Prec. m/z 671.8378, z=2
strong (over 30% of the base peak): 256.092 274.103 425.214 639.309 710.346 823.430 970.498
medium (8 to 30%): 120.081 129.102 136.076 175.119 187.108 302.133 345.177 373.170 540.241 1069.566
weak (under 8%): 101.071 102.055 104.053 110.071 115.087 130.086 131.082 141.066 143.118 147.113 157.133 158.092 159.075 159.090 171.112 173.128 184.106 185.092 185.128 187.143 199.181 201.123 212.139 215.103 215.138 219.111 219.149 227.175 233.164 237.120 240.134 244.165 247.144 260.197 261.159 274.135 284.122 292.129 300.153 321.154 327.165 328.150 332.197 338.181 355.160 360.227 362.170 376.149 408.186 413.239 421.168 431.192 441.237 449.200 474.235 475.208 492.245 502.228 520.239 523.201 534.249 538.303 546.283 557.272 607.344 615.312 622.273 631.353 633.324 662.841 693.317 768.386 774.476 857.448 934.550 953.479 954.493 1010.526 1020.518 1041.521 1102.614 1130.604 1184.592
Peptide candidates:
#1 ASDVFLAVDSYR (99%)
Elemental formula: C60H91N15O20 | Monoisotopic mass: 1341.6565 Da | Matched intensity: 77% | Bonds covered: 10 of 11 | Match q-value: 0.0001 | From protein: 4-hydroxy-3-methylbut-2-en-1-yl diphosphate synthase (flavodoxin) (ispG, Q9KTX1) | Precursor neutral mass: 1341.661 Da
Fragment matches: {"y8": 970.498, "y6": 710.346, "y7": 823.430, "b3": 274.103, "y3": 425.214, "y5": 639.309, "b3-H2O": 256.092, "a4": 345.177, "y4": 540.241, "b4": 373.170, "F immonium": 120.081, "int DV-CO": 187.108, "y1": 175.119, "Y immonium": 136.076, "y9": 1069.566, "int SDV": 302.133, "y10": 1184.592, "a5": 492.245, "int VF": 247.144, "b5": 520.239, "b2-H2O": 141.066, "b2": 159.075, "int DVF": 362.170, "int FL-CO": 233.164, "int FL": 261.159, "int LA": 185.128, "int DV": 215.103, "a2": 131.082, "int AV-CO": 143.118, "b4-H2O": 355.160, "int AV": 171.112, "int FLA": 332.197, "b6-H2O": 615.312, "int VF-CO": 219.149, "b5-H2O": 502.228, "int LA-CO": 157.133, "int SDVF": 449.200, "y2-NH3": 321.154, "y2": 338.181, "b6": 633.324, "y6-NH3": 693.317, "int SDV-H2O": 284.122, "int VFL": 360.227, "y1-NH3": 158.092, "y3-NH3": 408.186, "y8-NH3": 953.479}

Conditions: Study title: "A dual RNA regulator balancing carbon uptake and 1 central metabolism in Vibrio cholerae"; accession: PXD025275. Taxonomy: Vibrio cholerae O1 biovar El Tor str. N16961. Recorded for this sample: material: cell lysate immunoprecipitate; genotype: wild type with empty vector control; treatment: anti-FLAG pull-down; medium: LB; time: mid-log phase. Digest: trypsin. Mass spectrometer Q Exactive Plus, fragmentation HCD.